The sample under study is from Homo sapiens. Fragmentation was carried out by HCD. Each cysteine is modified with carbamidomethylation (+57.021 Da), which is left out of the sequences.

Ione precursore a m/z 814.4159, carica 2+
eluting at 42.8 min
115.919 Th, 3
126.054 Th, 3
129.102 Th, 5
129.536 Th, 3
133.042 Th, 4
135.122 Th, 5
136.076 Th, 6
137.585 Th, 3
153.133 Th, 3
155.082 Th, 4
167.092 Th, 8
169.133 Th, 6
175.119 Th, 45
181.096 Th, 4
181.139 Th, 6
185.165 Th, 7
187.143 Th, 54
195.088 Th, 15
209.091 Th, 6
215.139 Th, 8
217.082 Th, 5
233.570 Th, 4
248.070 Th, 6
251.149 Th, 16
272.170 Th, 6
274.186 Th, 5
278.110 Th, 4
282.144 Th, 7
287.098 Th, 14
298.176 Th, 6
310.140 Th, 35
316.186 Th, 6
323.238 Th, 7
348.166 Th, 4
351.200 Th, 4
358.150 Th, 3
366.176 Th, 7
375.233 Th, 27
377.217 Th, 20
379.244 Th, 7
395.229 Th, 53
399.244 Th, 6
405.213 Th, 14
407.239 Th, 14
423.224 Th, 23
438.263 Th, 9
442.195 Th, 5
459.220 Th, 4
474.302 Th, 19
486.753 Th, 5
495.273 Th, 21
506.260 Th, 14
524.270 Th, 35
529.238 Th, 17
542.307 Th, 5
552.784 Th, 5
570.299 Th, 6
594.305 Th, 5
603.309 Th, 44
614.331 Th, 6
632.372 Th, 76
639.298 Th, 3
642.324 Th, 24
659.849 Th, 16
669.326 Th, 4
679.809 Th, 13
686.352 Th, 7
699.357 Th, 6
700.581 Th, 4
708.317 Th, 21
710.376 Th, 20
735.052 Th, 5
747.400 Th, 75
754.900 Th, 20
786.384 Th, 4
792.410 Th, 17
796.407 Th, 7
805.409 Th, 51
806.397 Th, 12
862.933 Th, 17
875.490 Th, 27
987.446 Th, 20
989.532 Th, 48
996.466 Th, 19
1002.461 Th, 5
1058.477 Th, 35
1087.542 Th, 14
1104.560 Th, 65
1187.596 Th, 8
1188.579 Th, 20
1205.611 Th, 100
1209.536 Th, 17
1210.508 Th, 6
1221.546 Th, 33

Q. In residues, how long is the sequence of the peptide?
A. Its length is 15 residues.

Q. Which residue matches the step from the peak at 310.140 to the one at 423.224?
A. The gap equals 113.084 and corresponds to leucine or isoleucine (L/I), which has a residue mass of 113.084.

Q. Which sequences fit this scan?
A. [Gln->pyro-Glu]-QPTITDNKDGTVTVR (confidence 99%)

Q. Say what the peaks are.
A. y11 at 1205.611, y6 at 632.372, y7 at 747.400, y10 at 1104.560, TI-CO internal at 187.143, a4 at 395.229, parent-H2O²⁺ at 805.409, y9 at 989.532, y1 at 175.119, y11²⁺ at 603.309, b3 at 310.140, b5 at 524.270, y3 at 375.233, y8 at 875.490, b4 at 423.224, y9²⁺ at 495.273, y13²⁺ at 710.376, y11-NH3 at 1188.579, b9 at 996.466, y4 at 474.302, y12²⁺ at 659.849, b5-H2O at 506.260, b4-H2O at 405.213, y10-NH3 at 1087.542, y11-H2O at 1187.596, TI internal at 215.139, a3 at 282.144, b2 at 209.091, TIT-H2O internal at 298.176, TIT internal at 316.186, TD internal at 217.082, y9-NH3²⁺ at 486.753, y10²⁺ at 552.784, y2 at 274.186, y11-H2O²⁺ at 594.305, a2 at 181.096, TDNK internal at 459.220, b6 at 639.298

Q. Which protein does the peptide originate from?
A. Filamin-A (FLNA, P21333), residues 1817 to 1831.

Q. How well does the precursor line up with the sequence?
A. Theory gives m/z 814.4179; the error is then -2.5 ppm.

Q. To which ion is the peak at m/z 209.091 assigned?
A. The ion at m/z 209.091 is b2, corresponding to the first 2 residues (QP), charge 1+.

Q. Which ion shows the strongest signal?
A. m/z 1205.611 is identified as y11, representing the last 11 residues (TDNKDGTVTVR), charge 1+.